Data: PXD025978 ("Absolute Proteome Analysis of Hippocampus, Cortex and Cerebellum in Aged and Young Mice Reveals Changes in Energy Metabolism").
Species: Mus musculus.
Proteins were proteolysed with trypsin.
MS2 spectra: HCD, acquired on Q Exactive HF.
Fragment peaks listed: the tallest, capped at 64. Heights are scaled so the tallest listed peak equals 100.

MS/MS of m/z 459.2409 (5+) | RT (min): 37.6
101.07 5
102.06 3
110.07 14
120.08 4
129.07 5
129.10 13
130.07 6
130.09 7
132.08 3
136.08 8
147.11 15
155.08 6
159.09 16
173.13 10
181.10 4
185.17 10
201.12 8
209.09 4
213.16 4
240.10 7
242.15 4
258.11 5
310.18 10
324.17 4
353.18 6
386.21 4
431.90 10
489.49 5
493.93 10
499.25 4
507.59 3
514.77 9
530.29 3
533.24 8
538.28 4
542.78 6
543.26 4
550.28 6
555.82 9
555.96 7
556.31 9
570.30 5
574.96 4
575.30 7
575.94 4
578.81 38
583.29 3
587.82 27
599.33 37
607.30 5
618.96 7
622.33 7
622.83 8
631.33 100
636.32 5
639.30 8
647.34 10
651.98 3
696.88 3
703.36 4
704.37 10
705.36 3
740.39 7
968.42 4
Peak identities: y(1) = 147.11, y(9)(2+) = 530.29, y(10)(2+) = 578.81, y(10)(3+) = 386.21, y(11)(2+) = 647.34, y(11)(3+) = 431.90, y(12)(2+) = 696.88, y(13)(2+) = 740.39, y(13)(3+) = 493.93, y(14)(3+) = 555.96, y(15)(3+) = 574.96, b(2) = 258.11, b(4) = 499.25, y(1)-H2O = 129.10, y(1)-NH3 = 130.09, y(10)-NH3(2+) = 570.30, b(2)-H2O = 240.10, b(3)-H2O = 353.18, a(1) = 102.06, internal SVH = 324.17, Imm-Q = 101.07, Imm-H = 110.07, Imm-W = 159.09, y(15)(3+) iso1 = 575.30
Proposed peptides:
1. EQLQAGWSVHPGAQTDRQRK: 0.99
Modifications: none
Matched intensity: 35%
Cleavages seen: 10 of 19
Species: Mus musculus
Measured neutral mass: 2291.168 Da
Order not fixed by the main ion series: E1-Q2, L3-Q4, G12-R19